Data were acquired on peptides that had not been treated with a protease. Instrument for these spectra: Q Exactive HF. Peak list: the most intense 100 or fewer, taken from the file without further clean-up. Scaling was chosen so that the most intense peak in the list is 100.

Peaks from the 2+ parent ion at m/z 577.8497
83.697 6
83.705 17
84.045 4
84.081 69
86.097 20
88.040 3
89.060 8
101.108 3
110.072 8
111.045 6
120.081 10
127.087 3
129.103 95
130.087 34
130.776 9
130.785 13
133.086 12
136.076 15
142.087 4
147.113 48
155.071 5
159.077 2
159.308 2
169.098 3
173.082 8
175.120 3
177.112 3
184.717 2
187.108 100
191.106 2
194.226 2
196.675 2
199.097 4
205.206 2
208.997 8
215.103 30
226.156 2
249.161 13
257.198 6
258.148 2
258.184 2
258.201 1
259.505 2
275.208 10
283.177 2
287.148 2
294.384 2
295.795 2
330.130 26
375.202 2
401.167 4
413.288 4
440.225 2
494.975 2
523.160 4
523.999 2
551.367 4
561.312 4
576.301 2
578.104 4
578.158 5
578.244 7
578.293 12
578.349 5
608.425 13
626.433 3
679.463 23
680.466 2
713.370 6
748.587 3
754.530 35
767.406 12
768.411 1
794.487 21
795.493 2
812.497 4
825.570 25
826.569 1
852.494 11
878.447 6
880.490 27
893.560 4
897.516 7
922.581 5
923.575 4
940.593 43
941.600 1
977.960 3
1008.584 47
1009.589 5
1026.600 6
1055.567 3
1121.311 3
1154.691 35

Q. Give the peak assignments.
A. 147.113 y1, 275.208 y2, 754.530 y6, 825.570 y7, 413.288 y7++, 940.593 y8, 215.103 b2, 330.130 b3, 401.167 b4, 767.406 b7, 880.490 b8, 1008.584 b9, 129.103 y1-H2O, 130.087 y1-NH3, 257.198 y2-H2O, 258.184 y2-NH3, 922.581 y8-H2O, 375.202 b7-H2O++, 88.040 a1, 187.108 a2, 852.494 a8, 1154.691 p, 169.098 internal-AP, 440.225 internal-DAPR, 608.425 internal-PRLLK, 84.081 imm. K-NH3, 86.097 imm. L/I, 101.108 imm. K, 258.201 y2-H2O M+1, 768.411 b7 M+1, 826.569 y7 M+1, 941.600 y8 M+1, 1009.589 b9 M+1

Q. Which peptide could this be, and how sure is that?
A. DVDAPRLLKK
Posterior probability: 0.99

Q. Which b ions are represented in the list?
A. b2, b3, b4, b7, b8 and b9.